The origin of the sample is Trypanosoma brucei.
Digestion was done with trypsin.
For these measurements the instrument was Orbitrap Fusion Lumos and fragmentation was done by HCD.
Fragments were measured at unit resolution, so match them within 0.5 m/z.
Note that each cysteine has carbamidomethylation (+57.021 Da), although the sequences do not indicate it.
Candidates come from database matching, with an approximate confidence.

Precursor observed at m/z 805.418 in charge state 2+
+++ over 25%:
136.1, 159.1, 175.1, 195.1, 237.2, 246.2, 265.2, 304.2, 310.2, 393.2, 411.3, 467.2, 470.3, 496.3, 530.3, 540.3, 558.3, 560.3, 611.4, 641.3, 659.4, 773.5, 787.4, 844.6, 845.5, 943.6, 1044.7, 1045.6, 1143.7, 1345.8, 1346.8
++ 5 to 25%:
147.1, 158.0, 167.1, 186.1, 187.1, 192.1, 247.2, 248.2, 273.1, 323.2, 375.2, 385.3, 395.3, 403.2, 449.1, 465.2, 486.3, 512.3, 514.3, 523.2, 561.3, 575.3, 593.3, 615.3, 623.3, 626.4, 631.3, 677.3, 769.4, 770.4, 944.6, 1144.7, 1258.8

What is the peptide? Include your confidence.
YTSDVTVAFRPPEK (99%)

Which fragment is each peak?
147.1: y1
470.3: y4
626.4: y5
773.5: y6
844.6: y7
943.6: y8
1044.7: y9
1143.7: y10
1258.8: y11
1345.8: y12
265.2: b2
467.2: b4
248.2: b2-NH3
237.2: a2
845.5: y7 M+1
944.6: y8 M+1
1045.6: y9 M+1
1144.7: y10 M+1
1346.8: y12 M+1

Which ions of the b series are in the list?
b2 and b4.

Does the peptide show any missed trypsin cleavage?
There are none.

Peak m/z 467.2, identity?
The peak at m/z 467.2 is assigned to b4, which represents the first 4 residues (YTSD), charge 1+.

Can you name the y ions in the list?
y1, y4, y5, y6, y7, y8, y9, y10, y11 and y12.